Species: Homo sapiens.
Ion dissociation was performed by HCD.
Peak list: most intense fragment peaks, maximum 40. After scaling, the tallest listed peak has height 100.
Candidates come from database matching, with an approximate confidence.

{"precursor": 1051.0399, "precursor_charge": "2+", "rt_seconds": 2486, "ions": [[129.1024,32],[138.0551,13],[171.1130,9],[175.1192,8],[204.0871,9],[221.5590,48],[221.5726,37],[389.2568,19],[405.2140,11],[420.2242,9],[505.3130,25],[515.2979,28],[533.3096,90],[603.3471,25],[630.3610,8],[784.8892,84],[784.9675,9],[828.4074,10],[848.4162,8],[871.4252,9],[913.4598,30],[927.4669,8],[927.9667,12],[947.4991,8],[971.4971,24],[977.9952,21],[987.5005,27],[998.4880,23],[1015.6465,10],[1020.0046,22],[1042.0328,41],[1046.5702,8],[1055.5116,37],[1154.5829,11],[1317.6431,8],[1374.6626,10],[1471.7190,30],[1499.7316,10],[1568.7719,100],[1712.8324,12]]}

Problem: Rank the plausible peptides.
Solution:
1. KFIGSPPGYVGHEEGGQLTK [0.99]

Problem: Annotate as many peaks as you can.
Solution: 129.1024 [y1-H2O], 171.1130 [int. IG], 389.2568 [b3], 405.2140 [int. FIGS], 505.3130 [a5], 515.2979 [b5-H2O], 533.3096 [b5], 603.3471 [y6], 630.3610 [b6], 784.8892 [y15 2+], 828.4074 [y16 2+], 913.4598 [y18 2+], 927.4669 [b18 2+], 927.9667 [b18 2+ isotope], 947.4991 [b9], 977.9952 [b19 2+], 998.4880 [y9], 1042.0328 [prec-H2O 2+], 1046.5702 [b10], 1055.5116 [y10], 1154.5829 [y11], 1317.6431 [y12], 1374.6626 [y13], 1471.7190 [y14], 1568.7719 [y15], 1712.8324 [y17]

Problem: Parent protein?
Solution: Mitochondrial disaggregase (CLPB, Q9H078), residues 422 to 441.

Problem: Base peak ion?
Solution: The peak at m/z 1568.7719 comes from y15, that is, the last 15 residues (PPGYVGHEEGGQLTK), charge 1+.

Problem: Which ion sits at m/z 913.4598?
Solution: At m/z 913.4598: y18 2+, corresponding to the last 18 residues (IGSPPGYVGHEEGGQLTK), charge 2+.